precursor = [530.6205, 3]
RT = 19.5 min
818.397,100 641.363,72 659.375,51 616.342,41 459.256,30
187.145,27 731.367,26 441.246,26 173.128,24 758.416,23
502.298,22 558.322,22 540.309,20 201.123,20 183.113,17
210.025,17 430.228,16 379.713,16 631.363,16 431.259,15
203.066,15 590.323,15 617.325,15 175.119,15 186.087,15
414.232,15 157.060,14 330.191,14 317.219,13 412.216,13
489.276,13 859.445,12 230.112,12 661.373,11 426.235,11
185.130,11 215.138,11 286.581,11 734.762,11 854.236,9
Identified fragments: 317.22 -> y_3, 431.26 -> y_4, 502.30 -> y_5, 616.34 -> y_6, 731.37 -> y_7, 818.40 -> y_8, 459.26 -> b_4, 558.32 -> b_5, 659.38 -> b_6, 330.19 -> b_6^2, 414.23 -> y_4-NH3, 441.25 -> b_4-H2O, 540.31 -> b_5-H2O, 641.36 -> b_6-H2O, 173.13 -> TV-CO internal, 183.11 -> TV-H2O internal, 186.09 -> NA internal, 187.15 -> TI-CO internal, 201.12 -> TV internal, 203.07 -> SD internal, 215.14 -> TI internal, 230.11 -> TQ internal, 430.23 -> TQTV internal
Candidates: {"KTQTVTISDNANAVK": 0.99}
Modified residues: none
Molecular formula: C66H116N20O25
Error: -1.5 ppm
Matched intensity: 73%
Bonds covered: 9 of 14
Neutral mass: 1588.840 Da
Peptide ends: one end was not made by the enzyme
Residues whose order the peaks leave open: K1-T4, A13-K15

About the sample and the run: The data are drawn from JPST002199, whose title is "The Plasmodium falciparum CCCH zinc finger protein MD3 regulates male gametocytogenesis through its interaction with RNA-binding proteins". Experimental condition: organism: Plasmodium falciparum. The digestion used trypsin. The experiment used HCD for fragmentation.